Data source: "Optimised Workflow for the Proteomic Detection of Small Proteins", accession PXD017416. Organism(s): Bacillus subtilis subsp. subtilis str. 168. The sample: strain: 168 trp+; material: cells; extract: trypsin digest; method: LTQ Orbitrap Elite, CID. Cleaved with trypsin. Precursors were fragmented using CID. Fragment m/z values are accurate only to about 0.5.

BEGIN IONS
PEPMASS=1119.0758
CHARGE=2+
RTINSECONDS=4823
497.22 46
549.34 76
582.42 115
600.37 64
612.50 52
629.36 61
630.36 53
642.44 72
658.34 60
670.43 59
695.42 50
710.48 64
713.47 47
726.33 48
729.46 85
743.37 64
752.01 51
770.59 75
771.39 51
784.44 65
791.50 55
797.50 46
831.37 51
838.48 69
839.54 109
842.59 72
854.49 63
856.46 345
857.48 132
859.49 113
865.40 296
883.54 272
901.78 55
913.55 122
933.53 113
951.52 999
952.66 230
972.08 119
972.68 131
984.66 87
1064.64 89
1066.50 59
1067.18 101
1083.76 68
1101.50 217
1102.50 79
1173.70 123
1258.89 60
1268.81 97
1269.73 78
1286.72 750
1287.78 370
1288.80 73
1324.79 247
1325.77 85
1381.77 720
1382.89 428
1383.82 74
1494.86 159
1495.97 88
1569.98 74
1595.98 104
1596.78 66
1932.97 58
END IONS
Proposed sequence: KADQAQTLGPYIPGEYTVSAK - 0.99
Mods: none | Elemental formula: C100H157N25O33 | Calculated mass: 2236.1376 Da | Precursor error: -0.2 ppm | Explained intensity: 67% | Cleavages seen: 10 of 20 | Precursor neutral mass: 2236.137 Da | Residues whose order the peaks leave open: K1-Q6, P10-Y11, Y16-V18, S19-K21
Matched peaks:
m/z 797.50: y7
m/z 854.49: y8
m/z 951.52: y9
m/z 1064.64: y10
m/z 1324.79: y12
m/z 1381.77: y13
m/z 1494.86: y14
m/z 1595.98: y15
m/z 642.44: b6
m/z 743.37: b7
m/z 856.46: b8
m/z 913.55: b9
m/z 1173.70: b11
m/z 1286.72: b12
m/z 1383.82: b13
m/z 1569.98: b15
m/z 1932.97: b18
m/z 933.53: y9-H2O
m/z 497.22: b5-NH3
m/z 726.33: b7-NH3
m/z 838.48: b8-H2O
m/z 839.54: b8-NH3
m/z 1268.81: b12-H2O
m/z 857.48: b8 iso1
m/z 952.66: y9 iso1
m/z 1287.78: b12 iso1
m/z 1325.77: y12 iso1
m/z 1382.89: y13 iso1
m/z 1495.97: y14 iso1
m/z 1596.78: y15 iso1